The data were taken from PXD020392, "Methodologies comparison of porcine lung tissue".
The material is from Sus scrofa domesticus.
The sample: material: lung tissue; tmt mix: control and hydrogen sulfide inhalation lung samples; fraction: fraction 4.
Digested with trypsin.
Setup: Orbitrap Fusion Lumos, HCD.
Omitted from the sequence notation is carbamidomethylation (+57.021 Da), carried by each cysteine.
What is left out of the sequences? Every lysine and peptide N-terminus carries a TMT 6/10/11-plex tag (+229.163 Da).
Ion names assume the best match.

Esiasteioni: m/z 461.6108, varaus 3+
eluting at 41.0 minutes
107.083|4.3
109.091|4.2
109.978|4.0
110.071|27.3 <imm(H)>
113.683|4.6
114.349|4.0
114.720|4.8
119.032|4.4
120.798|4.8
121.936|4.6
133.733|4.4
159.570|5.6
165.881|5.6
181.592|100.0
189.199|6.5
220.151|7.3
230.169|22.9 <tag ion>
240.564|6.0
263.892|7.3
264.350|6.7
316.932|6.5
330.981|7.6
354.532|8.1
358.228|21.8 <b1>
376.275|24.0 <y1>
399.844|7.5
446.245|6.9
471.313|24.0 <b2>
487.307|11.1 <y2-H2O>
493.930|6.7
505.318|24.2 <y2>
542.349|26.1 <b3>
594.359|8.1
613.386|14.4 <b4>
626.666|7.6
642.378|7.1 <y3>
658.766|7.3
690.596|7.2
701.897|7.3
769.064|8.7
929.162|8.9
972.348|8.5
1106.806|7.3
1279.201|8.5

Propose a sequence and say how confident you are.
1) QLAAQHEK | firm

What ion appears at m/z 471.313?
The identity of the m/z 471.313 peak is b2: the first 2 residues (QL), charge 1+.

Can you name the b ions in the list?
b1, b2, b3 and b4.

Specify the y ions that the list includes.
y1, y2 and y3.

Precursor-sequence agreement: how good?
The computed m/z is 461.6101; the error is therefore +1.6 ppm.